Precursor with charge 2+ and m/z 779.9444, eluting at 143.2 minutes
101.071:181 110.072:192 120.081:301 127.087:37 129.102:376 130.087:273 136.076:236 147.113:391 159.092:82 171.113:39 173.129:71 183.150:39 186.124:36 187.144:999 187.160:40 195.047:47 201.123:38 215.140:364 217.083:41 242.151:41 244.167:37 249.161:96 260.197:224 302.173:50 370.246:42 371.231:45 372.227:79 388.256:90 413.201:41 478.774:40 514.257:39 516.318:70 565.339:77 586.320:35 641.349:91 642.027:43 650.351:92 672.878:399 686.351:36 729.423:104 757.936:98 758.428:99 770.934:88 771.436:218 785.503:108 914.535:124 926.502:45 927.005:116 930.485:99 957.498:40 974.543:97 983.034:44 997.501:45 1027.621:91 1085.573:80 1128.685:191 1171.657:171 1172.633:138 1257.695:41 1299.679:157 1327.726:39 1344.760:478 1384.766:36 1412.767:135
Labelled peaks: 101.071 [Imm-Q] | 129.102 [y1-H2O] | 130.087 [y1-NH3] | 147.113 [y1] | 173.129 [internal IS-CO] | 187.144 [a2] | 201.123 [internal IS] | 215.140 [b2] | 217.083 [internal SE] | 242.151 [internal LQ] | 260.197 [y2] | 302.173 [b3] | 370.246 [y3-H2O] | 371.231 [y3-NH3] | 388.256 [y3] | 413.201 [b4-H2O] | 514.257 [b5-H2O] | 516.318 [y4] | 586.320 [b10 2+] | 641.349 [b11-H2O 2+] | 650.351 [b11 2+] | 672.878 [y11 2+] | 729.423 [y12 2+] | 770.934 [precursor-H2O 2+] | 771.436 [precursor-NH3 2+] | 785.503 [y6] | 914.535 [y7] | 930.485 [b8] | 1027.621 [y8] | 1128.685 [y9] | 1257.695 [y10] | 1299.679 [b11] | 1327.726 [y11-NH3] | 1344.760 [y11] | 1412.767 [b12]
Assignment: TISETIERLQQLK [99%]
Calculated mass: 1557.8726 Da
Mass error: +1.0 ppm
Matched intensity: 70%
Bond coverage: 12 of 12
Measured neutral mass: 1557.874 Da

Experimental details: Source organism: Homo sapiens. Recorded for this sample: method: Q Exactive, LC-MS/MS. Proteolysis was carried out with trypsin. Fragmented by HCD.